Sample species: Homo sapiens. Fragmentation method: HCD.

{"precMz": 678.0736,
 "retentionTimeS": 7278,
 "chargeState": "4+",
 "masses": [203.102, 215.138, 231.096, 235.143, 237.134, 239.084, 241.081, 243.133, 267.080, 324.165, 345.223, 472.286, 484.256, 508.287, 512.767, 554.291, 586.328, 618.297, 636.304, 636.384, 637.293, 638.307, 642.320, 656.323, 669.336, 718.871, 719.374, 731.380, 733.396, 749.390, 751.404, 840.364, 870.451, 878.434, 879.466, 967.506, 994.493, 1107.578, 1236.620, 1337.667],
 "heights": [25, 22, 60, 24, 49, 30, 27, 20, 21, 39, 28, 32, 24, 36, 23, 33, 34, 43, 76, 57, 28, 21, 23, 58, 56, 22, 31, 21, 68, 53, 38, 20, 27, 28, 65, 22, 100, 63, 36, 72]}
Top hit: [Acetyl]-HSPSGALEEC[Carbamidomethyl]YVTEIDQDKYAVR
Confidence in the match: 0.90
Molecular formula: C116H177N31O42S
Error: +9.8 ppm
Share of listed intensity explained: 53%
Bonds covered: 10 of 22
Protein: Filamin-A (FLNA, P21333)
Protein positions: 2369-2391
Observed mass: 2708.265 Da
Order not fixed by the main ion series: H1-Y11, A21-R23
Fragment assignments:
203.102 → int. TE-CO
215.138 → int. LE-CO
231.096 → int. TE
243.133 → int. LE
345.223 → y(3)
508.287 → y(4)
554.291 → y(9)(2+)
636.384 → y(5)
669.336 → y(11)(2+)
718.871 → y(12)(2+)
719.374 → y(12)(2+) 13C
733.396 → y(6)-H2O
751.404 → y(6)
879.466 → y(7)
994.493 → y(8)
1107.578 → y(9)
1236.620 → y(10)
1337.667 → y(11)